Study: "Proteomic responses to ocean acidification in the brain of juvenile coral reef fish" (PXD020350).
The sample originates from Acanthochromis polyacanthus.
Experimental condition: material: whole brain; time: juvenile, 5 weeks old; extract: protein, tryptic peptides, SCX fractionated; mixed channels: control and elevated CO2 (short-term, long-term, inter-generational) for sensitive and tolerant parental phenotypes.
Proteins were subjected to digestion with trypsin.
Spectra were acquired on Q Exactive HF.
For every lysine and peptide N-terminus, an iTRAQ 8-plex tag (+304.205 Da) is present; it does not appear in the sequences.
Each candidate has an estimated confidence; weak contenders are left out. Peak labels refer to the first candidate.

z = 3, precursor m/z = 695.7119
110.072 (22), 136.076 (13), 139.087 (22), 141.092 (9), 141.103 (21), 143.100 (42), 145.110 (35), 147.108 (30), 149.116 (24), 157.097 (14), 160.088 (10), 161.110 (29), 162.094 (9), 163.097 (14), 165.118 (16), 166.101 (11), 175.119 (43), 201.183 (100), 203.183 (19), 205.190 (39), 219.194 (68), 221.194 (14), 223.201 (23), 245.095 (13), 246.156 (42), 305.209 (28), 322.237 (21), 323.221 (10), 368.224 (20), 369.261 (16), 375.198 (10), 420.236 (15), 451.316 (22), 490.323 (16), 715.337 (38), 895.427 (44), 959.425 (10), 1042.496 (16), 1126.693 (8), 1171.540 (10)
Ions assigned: 175.12 -> y1 +R | 246.16 -> y2 +A | 375.20 -> y3 +E | 715.34 -> y6 +PNE | 959.43 -> y8 +PM[Oxidation] | 369.26 -> b1++ +K | 490.32 -> b3++ +IE | 895.43 -> y8-CH4SO | 1042.50 -> y9-CH4SO | 1171.54 -> y10-CH4SO
ID: KIEFPM[Oxidation]PNEEAR
Est. probability: 99%
Modifications: oxidation on M6; Calculated monoisotopic mass: 2084.1186 Da; Explained intensity: 25%; Backbone bonds with an ion: 7 of 11; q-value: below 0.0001; Protein match: Proteasome 26S subunit, ATPase 3 (A0A3Q1FJS8); Position in protein: 352-363; Species: Acanthochromis polyacanthus; Observed mass: 2084.114 Da